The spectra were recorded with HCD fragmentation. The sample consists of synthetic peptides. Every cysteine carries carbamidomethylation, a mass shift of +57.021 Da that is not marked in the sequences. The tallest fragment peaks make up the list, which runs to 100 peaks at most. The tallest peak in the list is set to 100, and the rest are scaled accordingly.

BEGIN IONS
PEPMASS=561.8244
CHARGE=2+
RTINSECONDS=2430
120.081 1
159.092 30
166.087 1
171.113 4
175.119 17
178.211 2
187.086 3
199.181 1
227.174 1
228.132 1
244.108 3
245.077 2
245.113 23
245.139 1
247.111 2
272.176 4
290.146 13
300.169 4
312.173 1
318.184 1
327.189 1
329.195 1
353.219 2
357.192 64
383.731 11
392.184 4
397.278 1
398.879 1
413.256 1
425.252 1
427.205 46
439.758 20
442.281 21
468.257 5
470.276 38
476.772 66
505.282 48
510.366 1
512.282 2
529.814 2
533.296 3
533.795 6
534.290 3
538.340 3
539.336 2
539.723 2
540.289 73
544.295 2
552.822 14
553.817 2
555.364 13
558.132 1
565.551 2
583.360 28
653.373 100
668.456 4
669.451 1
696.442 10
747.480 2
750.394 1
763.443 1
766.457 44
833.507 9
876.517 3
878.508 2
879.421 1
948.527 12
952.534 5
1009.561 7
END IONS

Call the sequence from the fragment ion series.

Neutral precursor mass: 1121.634 Da, from m/z 561.8244 at charge 2+.

Here is the y series, read from the C-terminus and starting from water plus a proton (19.018):
y1 175.119: +156.101 = R
y2 290.146: +115.027 = D
y3 427.205: +137.059 = H
y4 540.289: +113.084 = L/I
y5 653.373: +113.084 = L/I
y6 766.457: +113.084 = L/I
y7 952.534: +186.077 = W
y8 1009.561: +57.027 = G
Going from the last y ion to the whole peptide (MH+): 113.08 = L/I

b ions in order from the N-terminus, measured from a proton (1.007):
b2 171.113: +170.106 = possibly A + V, or G + L/I (order not shown)
b3 357.192: +186.079 = W
b4 470.276: +113.084 = L/I
b5 583.360: +113.084 = L/I
b6 696.442: +113.082 = L/I
b7 833.507: +137.065 = H
b8 948.527: +115.020 = D
Beyond the last b ion, up to the whole peptide (MH+, less water): 156.10 = R

LGWILIHDR, calculated mass 1121.635 Da, is the peptide that was matched. Caveat: nothing in these steps tells L from I.

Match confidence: 0.99
Identified fragments: 175.119 y1 | 290.146 y2 | 427.205 y3 | 540.289 y4 | 653.373 y5 | 327.189 y5(2+) | 766.457 y6 | 383.731 y6(2+) | 952.534 y7 | 476.772 y7(2+) | 1009.561 y8 | 505.282 y8(2+) | 171.113 b2 | 357.192 b3 | 470.276 b4 | 583.360 b5 | 696.442 b6 | 833.507 b7 | 948.527 b8 | 318.184 y5-H2O(2+) | 468.257 y7-NH3(2+) | 329.195 a3 | 442.281 a4 | 555.364 a5 | 552.822 precursor-H2O(2+) | 199.181 internal IL-CO | 227.174 internal IL | 244.108 internal GW | 272.176 internal WI-CO | 300.169 internal WI | 413.256 internal WIL | 159.092 imm(W)